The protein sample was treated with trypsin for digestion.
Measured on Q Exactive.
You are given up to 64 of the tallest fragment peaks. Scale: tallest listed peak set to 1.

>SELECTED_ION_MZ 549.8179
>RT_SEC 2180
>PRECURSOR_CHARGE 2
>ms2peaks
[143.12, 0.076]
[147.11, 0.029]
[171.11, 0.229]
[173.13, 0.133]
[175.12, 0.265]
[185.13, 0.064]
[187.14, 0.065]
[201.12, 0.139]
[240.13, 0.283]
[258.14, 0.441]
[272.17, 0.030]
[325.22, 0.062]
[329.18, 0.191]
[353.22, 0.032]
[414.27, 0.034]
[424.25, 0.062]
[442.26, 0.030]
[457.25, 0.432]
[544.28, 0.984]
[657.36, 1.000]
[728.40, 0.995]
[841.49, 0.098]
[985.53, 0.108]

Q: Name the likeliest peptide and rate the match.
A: LGSLAISPQGR
Conf.: 99%

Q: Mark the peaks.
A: 175.12 y1, 457.25 y4, 544.28 y5, 657.36 y6, 728.40 y7, 841.49 y8, 985.53 y10, 171.11 b2, 258.14 b3, 442.26 b5, 240.13 b3-H2O, 353.22 b4-H2O, 424.25 b5-H2O, 143.12 a2, 414.27 a5, 173.13 int SL-CO, 185.13 int LA, 201.12 int SL, 329.18 int GSLA